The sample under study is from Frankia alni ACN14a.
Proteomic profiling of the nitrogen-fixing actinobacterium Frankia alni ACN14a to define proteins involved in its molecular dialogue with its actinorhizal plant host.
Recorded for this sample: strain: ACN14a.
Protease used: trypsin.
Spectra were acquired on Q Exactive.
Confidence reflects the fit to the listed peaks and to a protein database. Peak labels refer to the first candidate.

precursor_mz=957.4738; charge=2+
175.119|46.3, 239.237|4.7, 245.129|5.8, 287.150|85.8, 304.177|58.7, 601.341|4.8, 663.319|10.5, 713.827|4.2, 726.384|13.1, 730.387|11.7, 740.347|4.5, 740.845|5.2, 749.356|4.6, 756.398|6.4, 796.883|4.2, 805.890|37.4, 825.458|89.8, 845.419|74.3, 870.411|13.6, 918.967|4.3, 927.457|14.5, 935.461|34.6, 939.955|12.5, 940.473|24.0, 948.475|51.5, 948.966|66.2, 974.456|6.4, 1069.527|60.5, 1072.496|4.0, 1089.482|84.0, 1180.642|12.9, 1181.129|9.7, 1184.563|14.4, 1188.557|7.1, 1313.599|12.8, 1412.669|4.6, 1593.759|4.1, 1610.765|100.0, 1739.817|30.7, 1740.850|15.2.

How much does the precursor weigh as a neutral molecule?
A neutral mass of 1912.933 Da follows from (m/z − 1.00728) × 2.

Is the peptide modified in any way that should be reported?
The answer is no.

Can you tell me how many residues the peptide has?
Its length is 16 residues.

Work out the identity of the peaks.
y1 (175.119) | b2-NH3 (287.150) | b2 (304.177) | b5 (601.341) | b11²⁺ (663.319) | b12²⁺ (713.827) | y6 (726.384) | b6 (730.387) | b13-H2O²⁺ (740.347) | b13-NH3²⁺ (740.845) | b13²⁺ (749.356) | b14-H2O²⁺ (796.883) | b14²⁺ (805.890) | y7 (825.458) | b7 (845.419) | b15²⁺ (870.411) | y8 (940.473) | precursor-H2O²⁺ (948.475) | precursor-NH3²⁺ (948.966) | b8 (974.456) | y9 (1069.527) | b9 (1089.482) | y10 (1184.563) | b10 (1188.557) | y11 (1313.599) | y12 (1412.669) | b14-NH3 (1593.759) | b14 (1610.765) | b15 (1739.817)

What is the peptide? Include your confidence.
FRPTVEDEDVHTALER
Probability correct: 0.99

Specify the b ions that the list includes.
b2, b5, b6, b7, b8, b9, b10, b11, b12, b13, b14 and b15.

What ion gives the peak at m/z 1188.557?
The ion b10 gives the peak at m/z 1188.557; it corresponds to the first 10 residues (FRPTVEDEDV), charge 1+.

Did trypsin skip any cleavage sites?
None present.